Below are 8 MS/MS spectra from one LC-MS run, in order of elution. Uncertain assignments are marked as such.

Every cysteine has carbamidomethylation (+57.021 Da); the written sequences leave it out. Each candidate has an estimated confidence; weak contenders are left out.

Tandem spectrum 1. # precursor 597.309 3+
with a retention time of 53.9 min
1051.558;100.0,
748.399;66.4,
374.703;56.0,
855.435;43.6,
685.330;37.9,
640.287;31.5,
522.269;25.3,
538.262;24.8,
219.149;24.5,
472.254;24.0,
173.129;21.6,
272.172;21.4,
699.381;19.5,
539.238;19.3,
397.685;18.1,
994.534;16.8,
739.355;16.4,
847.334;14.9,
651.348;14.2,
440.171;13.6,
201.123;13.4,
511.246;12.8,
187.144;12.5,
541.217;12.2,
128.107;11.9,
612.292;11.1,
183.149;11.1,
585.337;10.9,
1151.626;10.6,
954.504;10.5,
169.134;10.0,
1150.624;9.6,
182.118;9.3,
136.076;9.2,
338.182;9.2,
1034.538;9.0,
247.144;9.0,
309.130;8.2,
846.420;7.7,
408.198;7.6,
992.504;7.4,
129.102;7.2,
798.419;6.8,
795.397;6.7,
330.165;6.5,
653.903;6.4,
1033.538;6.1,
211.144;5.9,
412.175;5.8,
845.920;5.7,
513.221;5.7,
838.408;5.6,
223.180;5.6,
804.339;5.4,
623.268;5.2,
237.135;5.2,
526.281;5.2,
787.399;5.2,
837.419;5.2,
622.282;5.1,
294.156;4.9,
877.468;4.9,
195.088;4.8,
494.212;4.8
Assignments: 129.10 (y1-H2O), 136.08 (immonium Y), 173.13 (a2), 201.12 (b2), 294.16 (GHV internal), 309.13 (NGH internal), 408.20 (NGHV internal), 440.17 (MNGH internal), 522.27 (y5), 526.28 (y10++), 612.29 (a6), 622.28 (b6-H2O), 640.29 (b6), 685.33 (y6), 739.36 (b7), 795.40 (y15++), 798.42 (y7), 838.41 (y8-NH3), 845.92 (y16++), 846.42 (y16++ iso1), 855.44 (y8), 954.50 (y9), 992.50 (b10), 1034.54 (y10-NH3), 1051.56 (y10), 1150.62 (y11), 1151.63 (y11 iso1)
Assignment: VTMNGHVPVGLYGNGFK
Confidence: high, 99%

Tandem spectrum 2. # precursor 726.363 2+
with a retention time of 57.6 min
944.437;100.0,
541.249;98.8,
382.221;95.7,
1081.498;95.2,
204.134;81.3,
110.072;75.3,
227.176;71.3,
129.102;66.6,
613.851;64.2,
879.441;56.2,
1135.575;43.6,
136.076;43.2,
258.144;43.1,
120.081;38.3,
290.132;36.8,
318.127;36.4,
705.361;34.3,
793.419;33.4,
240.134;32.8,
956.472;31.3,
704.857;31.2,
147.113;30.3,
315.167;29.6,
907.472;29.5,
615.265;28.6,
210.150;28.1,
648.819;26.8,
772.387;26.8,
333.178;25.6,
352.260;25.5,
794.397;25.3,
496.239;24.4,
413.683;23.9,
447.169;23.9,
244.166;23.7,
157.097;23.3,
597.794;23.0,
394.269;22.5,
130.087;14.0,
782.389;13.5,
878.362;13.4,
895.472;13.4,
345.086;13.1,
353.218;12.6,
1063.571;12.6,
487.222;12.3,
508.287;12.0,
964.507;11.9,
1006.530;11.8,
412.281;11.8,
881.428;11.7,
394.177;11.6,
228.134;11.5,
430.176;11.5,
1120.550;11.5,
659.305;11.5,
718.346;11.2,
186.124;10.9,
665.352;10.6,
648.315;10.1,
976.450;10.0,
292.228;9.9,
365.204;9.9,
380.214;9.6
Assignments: 110.07 (immonium H), 129.10 (a1), 130.09 (y1-NH3), 136.08 (immonium Y), 147.11 (y1), 157.10 (b1), 186.12 (y2-H2O), 204.13 (y2), 240.13 (b2-H2O), 258.14 (b2), 315.17 (y3-H2O), 333.18 (y3), 353.22 (b3-H2O), 496.24 (y4), 508.29 (b4), 541.25 (y9++), 597.79 (y10++), 648.32 (y11++), 659.31 (y5), 772.39 (y6), 793.42 (b7), 944.44 (y8), 956.47 (b8), 1081.50 (y9)
Assignment: [+43.0058]-LTIHGDLYYEGK
Confidence: high, 99%

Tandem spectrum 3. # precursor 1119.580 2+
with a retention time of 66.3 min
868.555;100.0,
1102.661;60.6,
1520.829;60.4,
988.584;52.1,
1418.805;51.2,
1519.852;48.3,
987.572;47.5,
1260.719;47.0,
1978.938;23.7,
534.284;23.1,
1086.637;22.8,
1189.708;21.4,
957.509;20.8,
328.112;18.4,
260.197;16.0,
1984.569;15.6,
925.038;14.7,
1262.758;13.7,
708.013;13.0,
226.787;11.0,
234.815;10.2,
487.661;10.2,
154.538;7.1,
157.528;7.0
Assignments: 260.20 (y2), 328.11 (b3-H2O), 868.56 (y8), 988.58 (y9-NH3), 1102.66 (y10), 1189.71 (y11), 1260.72 (y12), 1418.81 (y14), 1519.85 (y15)
Assignment: ESELQMTSAASPHPGLLLDLK isolated at M+1
Confidence: fairly high, 90%

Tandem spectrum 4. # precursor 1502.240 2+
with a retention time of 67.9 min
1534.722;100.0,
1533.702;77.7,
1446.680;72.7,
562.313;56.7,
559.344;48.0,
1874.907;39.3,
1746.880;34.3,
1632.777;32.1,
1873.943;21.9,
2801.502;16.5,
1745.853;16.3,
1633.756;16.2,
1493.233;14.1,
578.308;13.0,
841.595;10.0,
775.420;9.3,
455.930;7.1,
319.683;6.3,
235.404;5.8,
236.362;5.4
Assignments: 559.34 (y5), 775.42 (y7), 1446.68 (y13), 1493.23 (parent-NH3++), 1533.70 (y14), 1632.78 (y15), 1745.85 (y16), 1873.94 (y18)
Assignment: QVSVTNDGSQLGALVSPECGDLSEPTTLK isolated at M+1
Confidence: fairly high, 90%

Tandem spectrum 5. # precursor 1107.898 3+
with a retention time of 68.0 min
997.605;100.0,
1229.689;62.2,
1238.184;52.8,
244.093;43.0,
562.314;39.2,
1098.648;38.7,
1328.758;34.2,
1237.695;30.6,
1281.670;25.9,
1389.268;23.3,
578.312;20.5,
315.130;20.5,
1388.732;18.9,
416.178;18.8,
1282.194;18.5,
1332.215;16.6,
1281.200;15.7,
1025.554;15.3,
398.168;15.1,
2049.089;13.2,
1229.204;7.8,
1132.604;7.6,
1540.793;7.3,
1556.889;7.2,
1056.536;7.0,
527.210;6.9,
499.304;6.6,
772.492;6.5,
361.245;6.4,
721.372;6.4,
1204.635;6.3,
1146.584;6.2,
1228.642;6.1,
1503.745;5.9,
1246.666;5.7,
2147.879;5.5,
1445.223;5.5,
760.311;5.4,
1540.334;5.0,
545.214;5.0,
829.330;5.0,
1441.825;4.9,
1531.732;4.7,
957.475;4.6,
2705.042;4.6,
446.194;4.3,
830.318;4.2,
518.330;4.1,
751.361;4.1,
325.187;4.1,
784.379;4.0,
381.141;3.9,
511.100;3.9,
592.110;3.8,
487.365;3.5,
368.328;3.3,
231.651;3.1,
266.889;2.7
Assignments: 244.09 (b2), 315.13 (b3), 325.19 (PLN internal), 361.25 (y3), 398.17 (b4-H2O), 416.18 (b4), 499.30 (y9++), 527.21 (b5-H2O), 545.21 (b5), 760.31 (b7), 772.49 (y7), 829.33 (b8-H2O), 830.32 (b8-NH3), 997.61 (y9), 1025.55 (y19++), 1098.65 (y10), 1229.69 (y11), 1238.18 (y23++), 1281.67 (y24++), 1328.76 (y12), 1332.22 (y25++), 1441.83 (y13), 1445.22 (y27-NH3++), 1531.73 (b29++), 1556.89 (y14)
Assignment: DQATENTSPLNTPHTSAN[+0.9840]LVMTPQGQLLTLK
Confidence: low, 55%
Other candidates: DQATENTSPLNTPHTSANLVMTPQGQLLTLK isolated at M+1 (low, 40%)
Deamidation and a 13C precursor both add about 1 Da.

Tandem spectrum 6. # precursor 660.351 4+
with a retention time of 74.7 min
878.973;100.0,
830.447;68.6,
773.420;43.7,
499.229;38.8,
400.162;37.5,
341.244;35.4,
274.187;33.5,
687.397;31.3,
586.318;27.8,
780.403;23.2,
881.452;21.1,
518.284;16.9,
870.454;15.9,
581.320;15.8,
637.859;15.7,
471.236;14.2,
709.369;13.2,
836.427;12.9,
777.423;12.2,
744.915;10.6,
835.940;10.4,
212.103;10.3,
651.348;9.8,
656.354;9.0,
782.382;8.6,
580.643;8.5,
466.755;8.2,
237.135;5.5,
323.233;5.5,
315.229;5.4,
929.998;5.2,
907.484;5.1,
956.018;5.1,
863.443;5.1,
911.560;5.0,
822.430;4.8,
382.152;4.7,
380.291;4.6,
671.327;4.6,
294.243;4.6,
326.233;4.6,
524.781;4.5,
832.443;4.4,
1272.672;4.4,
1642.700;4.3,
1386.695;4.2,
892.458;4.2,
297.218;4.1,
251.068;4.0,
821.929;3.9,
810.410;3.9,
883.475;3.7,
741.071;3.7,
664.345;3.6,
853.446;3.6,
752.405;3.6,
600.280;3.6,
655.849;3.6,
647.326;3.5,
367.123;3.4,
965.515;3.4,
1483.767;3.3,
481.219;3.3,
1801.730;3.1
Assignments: 212.10 (PN internal), 237.14 (HV internal), 274.19 (y2), 382.15 (b3-H2O), 400.16 (b3), 471.24 (a4), 481.22 (b4-H2O), 499.23 (b4), 524.78 (y8++), 581.32 (y9++), 586.32 (y15+++), 637.86 (y10++), 647.33 (y5-NH3), 655.85 (parent-NH3++++), 664.35 (y5), 687.40 (y11++), 709.37 (b6), 744.92 (y12++), 752.41 (a7), 773.42 (y13++), 777.42 (y6), 780.40 (b7), 821.93 (y14-NH3++), 822.43 (y14-NH3++ iso1), 830.45 (y14++), 863.44 (b8-H2O), 870.45 (y15-NH3++), 878.97 (y15++), 881.45 (b8), 892.46 (y7), 956.02 (y17-H2O++)
Assignment: FDHVPLATPNGDVLIRDLNFEVR isolated at M+1
Confidence: fairly high, 90%

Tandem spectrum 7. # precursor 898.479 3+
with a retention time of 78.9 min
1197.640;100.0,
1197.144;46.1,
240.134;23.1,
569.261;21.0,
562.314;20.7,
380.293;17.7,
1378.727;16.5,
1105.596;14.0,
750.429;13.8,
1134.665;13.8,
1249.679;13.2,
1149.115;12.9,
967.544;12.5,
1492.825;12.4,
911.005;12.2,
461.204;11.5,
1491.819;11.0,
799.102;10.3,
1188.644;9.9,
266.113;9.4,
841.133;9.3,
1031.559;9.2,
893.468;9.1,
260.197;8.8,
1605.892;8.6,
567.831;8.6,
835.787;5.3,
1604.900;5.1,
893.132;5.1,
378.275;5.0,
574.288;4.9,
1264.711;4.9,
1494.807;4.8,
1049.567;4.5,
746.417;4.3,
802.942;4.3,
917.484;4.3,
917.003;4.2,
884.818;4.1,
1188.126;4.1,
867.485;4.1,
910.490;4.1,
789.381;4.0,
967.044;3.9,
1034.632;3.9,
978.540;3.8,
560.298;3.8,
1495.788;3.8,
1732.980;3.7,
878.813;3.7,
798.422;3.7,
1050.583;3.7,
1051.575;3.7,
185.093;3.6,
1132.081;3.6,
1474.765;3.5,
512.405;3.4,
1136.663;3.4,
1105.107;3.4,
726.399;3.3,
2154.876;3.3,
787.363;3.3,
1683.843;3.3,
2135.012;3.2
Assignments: 260.20 (y2), 461.20 (PSFE internal), 567.83 (y10++), 574.29 (PSFEL internal), 746.42 (y13++), 802.94 (y14++), 841.13 (y23+++), 910.49 (y17++), 967.04 (y18++), 1031.56 (y19++), 1105.11 (y20++), 1134.67 (y10), 1188.13 (y22-H2O++), 1188.64 (y22-NH3++), 1197.14 (y22++), 1197.64 (y22++ iso1), 1249.68 (y11), 1378.73 (y12), 1474.77 (y13-NH3), 1491.82 (y13), 1492.83 (y13 iso1), 1604.90 (y14), 1605.89 (y14 iso1), 1732.98 (y16)
Assignment: [+43.0058]-EKPSFELSGALLEDTNTFRGVVIK
Confidence: high, 98%

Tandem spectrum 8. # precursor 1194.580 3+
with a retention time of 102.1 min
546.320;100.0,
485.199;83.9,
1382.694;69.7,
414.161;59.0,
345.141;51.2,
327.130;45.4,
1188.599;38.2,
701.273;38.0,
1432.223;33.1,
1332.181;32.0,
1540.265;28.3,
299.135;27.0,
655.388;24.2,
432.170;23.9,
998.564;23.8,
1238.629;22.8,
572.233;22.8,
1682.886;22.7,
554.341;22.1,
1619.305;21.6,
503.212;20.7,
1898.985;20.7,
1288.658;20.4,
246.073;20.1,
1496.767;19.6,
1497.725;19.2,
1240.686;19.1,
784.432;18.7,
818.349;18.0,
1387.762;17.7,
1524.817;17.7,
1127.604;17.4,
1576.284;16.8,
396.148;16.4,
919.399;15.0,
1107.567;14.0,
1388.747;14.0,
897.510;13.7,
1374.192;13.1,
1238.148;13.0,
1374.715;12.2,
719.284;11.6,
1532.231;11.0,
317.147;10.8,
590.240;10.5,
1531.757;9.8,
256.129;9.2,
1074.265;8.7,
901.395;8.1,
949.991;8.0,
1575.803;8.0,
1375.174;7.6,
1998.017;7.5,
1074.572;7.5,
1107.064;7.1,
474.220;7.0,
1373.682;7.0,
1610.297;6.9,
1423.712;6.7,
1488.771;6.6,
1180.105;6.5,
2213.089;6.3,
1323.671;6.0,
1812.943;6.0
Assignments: 246.07 (b2), 317.15 (a3), 327.13 (b3-H2O), 345.14 (b3), 414.16 (b4-H2O), 432.17 (b4), 485.20 (b5-H2O), 503.21 (b5), 554.34 (y5), 572.23 (b6-H2O), 590.24 (b6), 655.39 (y6), 701.27 (b7-H2O), 719.28 (b7), 784.43 (y7), 818.35 (b8), 897.51 (y8), 901.40 (b9-H2O), 919.40 (b9), 949.99 (y17++), 998.56 (y9), 1107.06 (y20++), 1107.57 (y20++ iso1), 1127.60 (y10), 1180.11 (y21-NH3++), 1188.60 (y21++), 1238.15 (y22++), 1240.69 (y11), 1288.66 (y23++), 1323.67 (y24-NH3++), 1332.18 (y24++), 1373.68 (y25-H2O++), 1374.19 (y25-NH3++), 1382.69 (y25++), 1387.76 (y12), 1423.71 (y26-NH3++), 1432.22 (y26++), 1496.77 (y27++), 1524.82 (y13), 1531.76 (y28-NH3++), 1540.27 (y28++), 1575.80 (y29++), 1610.30 (y30-H2O++), 1619.31 (y30++), 1682.89 (y15), 1898.99 (y17), 1998.02 (y18), 2213.09 (y20)
Assignment: [+43.0058]-DSVSASEVTSTVYNTVSEGTHFLETIETPRPGK
Confidence: high, 99%

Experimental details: The sample material stems from Homo sapiens. Conditions of this sample: strain: U2OS; treatment: untreated; time: 0 h; extract: His10-SUMO-2 conjugate purification (denaturing). The digesting enzyme was trypsin. Fragmentation type: HCD.